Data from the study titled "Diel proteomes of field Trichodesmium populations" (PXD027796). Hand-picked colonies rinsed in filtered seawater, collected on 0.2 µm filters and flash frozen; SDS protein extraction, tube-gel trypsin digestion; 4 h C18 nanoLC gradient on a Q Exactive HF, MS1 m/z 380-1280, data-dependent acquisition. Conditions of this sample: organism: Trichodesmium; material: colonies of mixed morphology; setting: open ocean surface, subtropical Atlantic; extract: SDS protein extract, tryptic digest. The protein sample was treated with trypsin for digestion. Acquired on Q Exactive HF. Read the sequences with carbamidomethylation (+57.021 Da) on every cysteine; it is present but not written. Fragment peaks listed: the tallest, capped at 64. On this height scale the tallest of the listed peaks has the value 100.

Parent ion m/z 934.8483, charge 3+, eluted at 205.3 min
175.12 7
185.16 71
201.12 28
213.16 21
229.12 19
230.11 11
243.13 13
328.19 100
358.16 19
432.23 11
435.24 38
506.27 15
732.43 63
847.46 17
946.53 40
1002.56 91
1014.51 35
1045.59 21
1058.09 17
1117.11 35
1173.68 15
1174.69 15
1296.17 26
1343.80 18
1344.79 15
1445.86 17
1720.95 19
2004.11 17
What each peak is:
mz,ion
175.12,y(1)
435.24,y(3)
506.27,y(4)
732.43,y(6)
847.46,y(7)
946.53,y(8)
1045.59,y(9)
1173.68,y(10)
1343.80,y(12)
1720.95,y(15)
2004.11,y(18)
1002.56,y(18)++
1117.11,y(20)++
213.16,b(2)
328.19,b(3)
1058.09,y(19)-NH3++
185.16,a(2)
201.12,internal DL-CO
229.12,internal DL
230.11,internal TQ
243.13,internal LE
358.16,internal DLE
1174.69,y(10) 13C
Top hit: LVDLETQPSVFETGIKVVDLLAPYR
Chance of being right: 99%
Mods: none
Molecular formula: C129H208N30O39
Monoisotopic mass: 2801.5215 Da
Intensity explained: 87%
Cleavages seen: 14 of 24
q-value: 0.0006
Observed mass: 2801.523 Da